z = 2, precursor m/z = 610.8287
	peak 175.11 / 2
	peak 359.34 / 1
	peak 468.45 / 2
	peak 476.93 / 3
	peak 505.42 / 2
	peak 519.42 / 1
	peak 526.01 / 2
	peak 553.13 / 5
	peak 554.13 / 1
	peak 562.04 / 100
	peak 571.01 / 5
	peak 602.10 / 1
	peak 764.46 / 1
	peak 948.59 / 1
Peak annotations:
175.11 y1 +R
359.34 y3 +LA
526.01 y9++
476.93 y9-H3PO4++
764.46 b8-H3PO4
948.59 b10-H3PO4
562.04 precursor-H3PO4++
Likeliest peptide: LGPGT[Phospho]RLSLAR
Confidence: uncertain
Other contenders: LGPGTRLS[Phospho]LAR, uncertain
These differ only in where the modification sits.
Protein match: Glial fibrillary acidic protein (GFAP, P14136) | Measured neutral mass: 1219.643 Da

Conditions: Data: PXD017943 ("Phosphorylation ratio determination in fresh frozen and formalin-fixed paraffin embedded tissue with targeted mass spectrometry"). Species of origin: Homo sapiens. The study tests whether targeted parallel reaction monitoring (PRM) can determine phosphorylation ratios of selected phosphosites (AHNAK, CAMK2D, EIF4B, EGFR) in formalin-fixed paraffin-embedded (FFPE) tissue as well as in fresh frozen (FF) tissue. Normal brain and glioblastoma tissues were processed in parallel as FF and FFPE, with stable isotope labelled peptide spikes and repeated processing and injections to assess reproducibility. Sample conditions: material: fresh frozen brain tissue; clinical group: normal brain. MS/MS acquired on Orbitrap Fusion Lumos. Fragment m/z values are accurate only to about 0.5.